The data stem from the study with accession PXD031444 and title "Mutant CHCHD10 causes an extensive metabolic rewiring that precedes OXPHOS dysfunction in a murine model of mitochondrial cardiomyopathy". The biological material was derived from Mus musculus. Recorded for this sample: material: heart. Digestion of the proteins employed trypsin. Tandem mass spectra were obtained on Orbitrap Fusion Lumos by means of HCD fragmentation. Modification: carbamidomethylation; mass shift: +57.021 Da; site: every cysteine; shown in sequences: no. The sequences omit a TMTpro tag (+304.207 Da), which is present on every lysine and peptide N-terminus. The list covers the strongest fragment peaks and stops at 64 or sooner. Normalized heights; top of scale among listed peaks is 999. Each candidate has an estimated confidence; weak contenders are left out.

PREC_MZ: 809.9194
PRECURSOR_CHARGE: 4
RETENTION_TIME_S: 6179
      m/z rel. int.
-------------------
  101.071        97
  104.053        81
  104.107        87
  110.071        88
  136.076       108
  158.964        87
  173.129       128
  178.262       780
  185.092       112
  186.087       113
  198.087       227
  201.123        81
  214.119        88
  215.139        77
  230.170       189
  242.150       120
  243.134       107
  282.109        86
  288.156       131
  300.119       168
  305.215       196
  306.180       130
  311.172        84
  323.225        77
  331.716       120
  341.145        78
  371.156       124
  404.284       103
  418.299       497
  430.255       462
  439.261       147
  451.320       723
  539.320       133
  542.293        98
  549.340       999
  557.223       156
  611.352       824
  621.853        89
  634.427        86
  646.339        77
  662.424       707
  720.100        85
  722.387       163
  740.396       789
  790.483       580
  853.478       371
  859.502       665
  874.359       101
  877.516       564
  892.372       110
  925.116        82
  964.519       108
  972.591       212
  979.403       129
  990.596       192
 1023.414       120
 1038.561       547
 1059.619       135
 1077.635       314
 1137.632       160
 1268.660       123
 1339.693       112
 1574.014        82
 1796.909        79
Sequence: LMLQSISPSDAGEYTAMVGQLECK
Conf.: near certain
Modifications: only the fixed ones; Elemental formula: C127[13C]14H232N30[15N]4O45S3; Theoretical neutral mass: 3235.6424 Da; Precursor mass error: +1.9 ppm; Protein: Titin (Ttn, A2ASS6); Location: 2857-2880; Protein's organism: Mus musculus; Precursor neutral mass: 3235.648 Da
Fragment matches:
451.32: y1
611.35: y2
306.18: y2(2+)
740.40: y3
853.48: y4
1038.56: y6
1137.63: y7
1268.66: y8
1339.69: y9
418.30: b1
549.34: b2
662.42: b3
790.48: b4
877.52: b5
990.60: b6
1077.64: b7
1796.91: b14
722.39: y3-18
964.52: y5-17
859.50: b5-18
972.59: b6-18
1059.62: b7-18
634.43: a3
173.13: internal-SI-28
185.09: internal-SP
186.09: internal-GQ
201.12: internal-SI
215.14: internal-LE-28
242.15: internal-LQ
243.13: internal-LE
282.11: internal-PSD-18
288.16: internal-SIS
300.12: internal-PSD
371.16: internal-PSDA
557.22: internal-PSDAGE
101.07: Q immonium
104.05: M immonium
136.08: Y immonium
305.22: tag ion